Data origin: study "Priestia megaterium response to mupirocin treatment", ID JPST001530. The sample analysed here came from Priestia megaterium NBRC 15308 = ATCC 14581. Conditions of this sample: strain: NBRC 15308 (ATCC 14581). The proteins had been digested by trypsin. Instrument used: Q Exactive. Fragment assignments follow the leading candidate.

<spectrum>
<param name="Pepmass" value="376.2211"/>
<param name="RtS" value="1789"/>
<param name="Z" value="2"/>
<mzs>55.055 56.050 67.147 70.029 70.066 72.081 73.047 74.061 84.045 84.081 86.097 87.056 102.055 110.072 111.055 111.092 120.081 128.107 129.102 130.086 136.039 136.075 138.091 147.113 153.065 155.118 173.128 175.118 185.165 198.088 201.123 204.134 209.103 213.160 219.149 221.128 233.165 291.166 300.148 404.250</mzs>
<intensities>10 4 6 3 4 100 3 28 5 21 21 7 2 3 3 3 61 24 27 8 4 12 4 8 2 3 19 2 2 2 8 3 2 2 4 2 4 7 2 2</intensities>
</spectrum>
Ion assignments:
* 72.081 = imm. V
* 74.061 = imm. T
* 84.081 = imm. K-NH3
* 86.097 = imm. L/I
* 120.081 = imm. F
* 129.102 = y1-H2O
* 130.086 = y1-NH3
* 147.113 = y1
* 173.128 = a2
* 201.123 = b2
* 204.134 = y2
* 291.166 = y3
* 404.250 = y4
Leading candidate: VTFLSGK
Certainty: 0.95
Modified residues: none; Molecular formula: C35H58N8O10; Theoretical neutral mass: 750.4276 Da; Precursor error: +0.1 ppm; Intensity explained: 72%; Protein's organism: Priestia megaterium; Measured neutral mass: 750.428 Da